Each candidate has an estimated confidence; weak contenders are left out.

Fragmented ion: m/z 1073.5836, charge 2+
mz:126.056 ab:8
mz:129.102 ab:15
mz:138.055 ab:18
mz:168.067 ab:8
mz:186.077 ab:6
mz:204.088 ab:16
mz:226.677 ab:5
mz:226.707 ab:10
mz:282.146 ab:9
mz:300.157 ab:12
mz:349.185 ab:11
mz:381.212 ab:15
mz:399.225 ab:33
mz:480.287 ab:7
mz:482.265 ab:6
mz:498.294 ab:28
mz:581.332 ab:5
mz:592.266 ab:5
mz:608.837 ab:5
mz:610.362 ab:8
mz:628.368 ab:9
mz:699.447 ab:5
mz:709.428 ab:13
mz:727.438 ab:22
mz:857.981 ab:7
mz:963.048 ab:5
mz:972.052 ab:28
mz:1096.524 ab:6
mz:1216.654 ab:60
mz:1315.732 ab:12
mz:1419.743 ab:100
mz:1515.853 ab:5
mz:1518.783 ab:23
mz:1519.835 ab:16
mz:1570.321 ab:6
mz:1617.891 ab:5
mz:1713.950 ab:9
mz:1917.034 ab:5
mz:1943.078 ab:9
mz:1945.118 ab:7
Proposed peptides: unknown
Precursor neutral mass: 2145.153 Da

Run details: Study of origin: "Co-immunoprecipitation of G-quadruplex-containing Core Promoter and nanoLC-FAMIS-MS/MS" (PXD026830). Source species: Homo sapiens. The sample: strain: HEK293T; material: nuclear extract; extract: pull-down with biotinylated G4-containing core promoter DNA; treatment: vehicle (DMSO). Digested with trypsin. Fragmentation was carried out by HCD, with Orbitrap Exploris 480 as the instrument.